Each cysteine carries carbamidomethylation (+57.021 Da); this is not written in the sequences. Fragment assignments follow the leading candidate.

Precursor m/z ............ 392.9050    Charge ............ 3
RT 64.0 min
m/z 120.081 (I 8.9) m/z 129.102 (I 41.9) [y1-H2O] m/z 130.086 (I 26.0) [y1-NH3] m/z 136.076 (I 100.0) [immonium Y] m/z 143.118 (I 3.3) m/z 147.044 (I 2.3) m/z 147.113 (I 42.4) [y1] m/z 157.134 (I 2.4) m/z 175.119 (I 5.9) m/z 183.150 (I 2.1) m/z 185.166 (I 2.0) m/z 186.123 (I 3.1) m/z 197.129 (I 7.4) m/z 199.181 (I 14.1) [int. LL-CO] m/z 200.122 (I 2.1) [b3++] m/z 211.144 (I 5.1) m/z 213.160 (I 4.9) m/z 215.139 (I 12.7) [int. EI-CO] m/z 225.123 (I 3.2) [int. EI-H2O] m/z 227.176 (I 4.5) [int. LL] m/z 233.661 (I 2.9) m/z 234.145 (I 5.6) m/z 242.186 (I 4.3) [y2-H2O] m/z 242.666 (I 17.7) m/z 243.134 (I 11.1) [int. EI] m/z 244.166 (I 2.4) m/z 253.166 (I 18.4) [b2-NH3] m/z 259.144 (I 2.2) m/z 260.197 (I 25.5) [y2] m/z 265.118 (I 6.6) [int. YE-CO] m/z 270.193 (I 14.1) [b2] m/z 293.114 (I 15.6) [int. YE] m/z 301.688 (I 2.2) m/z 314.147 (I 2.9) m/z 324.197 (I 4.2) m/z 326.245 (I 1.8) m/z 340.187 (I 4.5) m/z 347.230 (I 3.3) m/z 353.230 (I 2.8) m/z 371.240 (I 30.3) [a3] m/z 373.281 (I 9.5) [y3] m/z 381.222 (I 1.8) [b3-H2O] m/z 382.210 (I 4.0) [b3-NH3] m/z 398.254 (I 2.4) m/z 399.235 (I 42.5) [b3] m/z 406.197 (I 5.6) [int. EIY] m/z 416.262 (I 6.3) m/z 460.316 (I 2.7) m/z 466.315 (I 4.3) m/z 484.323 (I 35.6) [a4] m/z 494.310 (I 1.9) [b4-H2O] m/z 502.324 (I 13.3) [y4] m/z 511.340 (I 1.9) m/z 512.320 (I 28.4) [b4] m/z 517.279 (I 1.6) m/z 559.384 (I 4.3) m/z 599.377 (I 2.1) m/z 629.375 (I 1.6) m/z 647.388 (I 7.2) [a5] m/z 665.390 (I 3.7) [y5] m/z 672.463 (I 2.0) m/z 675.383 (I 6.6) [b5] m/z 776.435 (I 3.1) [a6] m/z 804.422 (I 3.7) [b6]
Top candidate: LREIYELLK
Probability: 99%
Modifications: none
Precursor error: +1.5 ppm
Intensity explained: 81%
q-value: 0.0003
Protein: Capsular polysaccharide biosynthesis protein (TDE_0714, Q73PT2)
Location: 87-95
Protein's organism: Treponema denticola
Neutral mass: 1175.693 Da
Residues whose order the peaks leave open: L1-R2

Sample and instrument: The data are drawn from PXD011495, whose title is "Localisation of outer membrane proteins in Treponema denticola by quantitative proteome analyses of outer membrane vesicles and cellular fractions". The sample analysed here came from Treponema denticola ATCC 35405. Experimental condition: strain: ATCC 35405. Proteolytic enzyme: trypsin. Instrument = Q Exactive; fragmentation = HCD.